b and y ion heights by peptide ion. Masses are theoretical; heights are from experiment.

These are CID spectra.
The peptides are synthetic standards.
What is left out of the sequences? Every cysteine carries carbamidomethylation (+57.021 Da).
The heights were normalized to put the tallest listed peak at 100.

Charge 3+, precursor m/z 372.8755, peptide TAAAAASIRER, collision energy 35
472.7672[100] <y9^2>
437.2487[27] <y8^2>
287.1770[20] <y4^2>
173.0921[19] <b2>
175.1190[18] <y1>
471.7538[18] <b10^2>
508.2858[11] <y10^2>
401.7301[11] <y7^2>
315.1663[10] <b4>
407.2325[9] <b9^2>
460.2627[8] <y3>
457.2405[8] <b6>
244.1292[5] <b3>
386.2034[4] <b5>
304.1616[4] <y2>
544.2725[2] <b7>
573.3467[1] <y4>
657.3566[1] <b8>
731.4158[1] <y6>
660.3787[1] <y5>
873.4901[1] <y8>

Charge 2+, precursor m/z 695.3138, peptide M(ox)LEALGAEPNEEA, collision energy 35
831.3917[100] <b8>
559.2358[79] <y5>
816.3370[57] <y8>
574.2905[47] <b5>
688.2784[24] <y6>
929.4211[14] <y9>
702.3491[14] <b7>
1171.5299[14] <b11>
461.2065[12] <b4>
631.3120[8] <b6>
1000.4582[7] <y10>
390.1693[6] <b3>
759.3156[4] <y7>
1042.4874[3] <b10>
462.1831[3] <y4>
261.1267[3] <b2>
348.1401[2] <y3>
928.4445[2] <b9>
219.0975[1] <y2>

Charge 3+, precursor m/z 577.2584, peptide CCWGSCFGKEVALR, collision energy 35
705.3533[100] <y12^2>
612.3137[51] <y11^2>
321.0686[11] <b2>
785.3687[8] <y13^2>
540.2869[6] <y9^2>
507.1479[6] <b3>
587.3511[6] <y5>
458.3085[6] <y4>
359.2401[5] <y3>
460.2716[4] <y8^2>
772.4676[4] <y7>
386.7374[3] <y7^2>
715.4461[2] <y6>
564.1694[2] <b4>
583.8030[2] <y10^2>
919.5359[2] <y8>
288.2030[2] <y2>
358.2267[1] <y6^2>
721.7861[1] <b12^2>
686.2676[1] <b11^2>
175.1190[1] <y1>
778.3282[1] <b13^2>
811.2321[1] <b6>
651.2014[1] <b5>
636.7334[1] <b10^2>
294.1792[1] <y5^2>
958.3004[1] <b7>
1015.3219[1] <b8>
180.1237[1] <y3^2>
1143.4169[1] <b9>
1079.5667[1] <y9>
1223.6201[1] <y11>
1166.5986[1] <y10>

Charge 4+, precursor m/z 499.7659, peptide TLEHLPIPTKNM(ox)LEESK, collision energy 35
596.7975[100] <y10^2>
594.6416[92] <y15^3>
398.2008[57] <y10^3>
402.7343[39] <b7^2>
346.1923[22] <b6^2>
588.3063[17] <b15^3>
804.4614[11] <b7>
565.8320[10] <b10^2>
691.3774[10] <b6>
468.2464[9] <y12^3>
481.2405[8] <b4>
701.8660[6] <y12^2>
632.3363[4] <y16^3>
548.2712[4] <y9^2>
215.1390[4] <b2>
464.5832[3] <b12^3>
234.1448[3] <y2>
451.2607[2] <b8^2>
297.6659[2] <b5^2>
653.3396[2] <y11^2>
435.8955[2] <y11^3>
332.1673[2] <y8^3>
696.3712[1] <b12^2>
376.6784[1] <y6^2>
617.3170[1] <b16^3>
377.5571[1] <b10^3>
758.4080[1] <y13^2>
415.5714[1] <b11^3>
605.3141[1] <y5>
752.3495[1] <y6>
363.1874[1] <y3>
147.1128[1] <y1>
901.5142[1] <b8>
303.1607[1] <y5^2>
344.1816[1] <b3>
866.3924[1] <y7>
241.1239[1] <b4^2>
365.8499[1] <y9^3>
505.9411[1] <y13^3>
826.9374[1] <y14^2>
817.4346[1] <b14^2>
881.9558[1] <b15^2>
891.4587[1] <y15^2>
182.0974[1] <y3^2>
1192.5878[1] <y10>
994.4874[1] <y8>
501.7846[1] <b9^2>
502.2779[1] <b13^3>
925.4719[1] <b16^2>

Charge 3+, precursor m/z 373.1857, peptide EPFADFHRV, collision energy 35
446.2272[100] <y7^2>
337.1745[55] <y5^2>
279.6610[51] <y4^2>
372.6930[22] <y6^2>
411.2463[9] <y3>
558.3147[7] <y4>
274.1874[6] <y2>
500.7354[3] <b8^2>
206.1268[3] <y3^2>
560.2351[2] <b5>
445.2082[1] <b4>
118.0863[1] <y1>
673.3416[1] <y5>
227.1026[1] <b2>
494.7536[1] <y8^2>
374.1711[1] <b3>
744.3787[1] <y6>
891.4471[1] <y7>

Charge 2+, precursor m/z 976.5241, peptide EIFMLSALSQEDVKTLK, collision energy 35
1047.5681[100] <y9>
1318.7213[82] <y12>
1160.6521[55] <y10>
1231.6892[42] <y11>
855.4608[41] <y15^2>
960.5360[22] <y8>
1431.8053[21] <y13>
832.4775[19] <y7>
703.4349[19] <y6>
905.4801[17] <b8>
792.3961[16] <b7>
781.9266[16] <y14^2>
588.4079[15] <y5>
716.4063[14] <y13^2>
489.3395[14] <y4>
361.2445[12] <y3>
521.2429[11] <b4>
1463.7086[10] <b13>
634.3269[10] <b5>
390.2024[10] <b3>
616.3483[9] <y11^2>
846.9293[8] <b15^2>
1249.6133[8] <b11>
1692.8513[7] <b15>
1805.9354[7] <b16>
992.5121[6] <b9>
721.3589[5] <b6>
1364.6403[4] <b12>
1562.8458[4] <y14>
912.0028[3] <y16^2>
903.4713[3] <b16^2>
659.8643[3] <y12^2>
1709.9142[3] <y15>
1120.5707[2] <b10>
1591.8036[2] <b14>
796.4055[2] <b14^2>
524.2877[1] <y9^2>

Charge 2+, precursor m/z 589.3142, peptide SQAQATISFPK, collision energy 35
962.5306[100] <y9>
763.4349[48] <y7>
891.4935[41] <y8>
391.2340[36] <y3>
692.3978[32] <y6>
216.0979[30] <b2>
478.2660[29] <y4>
244.1656[17] <y2>
787.3945[17] <b8>
545.7982[16] <y10^2>
287.1350[16] <b3>
486.2307[13] <b5>
415.1936[10] <b4>
934.4629[10] <b9>
700.3624[7] <b7>
481.7689[6] <y9^2>
1031.5156[1] <b10>
446.2504[1] <y8^2>
382.2211[1] <y7^2>
591.3501[1] <y5>
296.1787[1] <y5^2>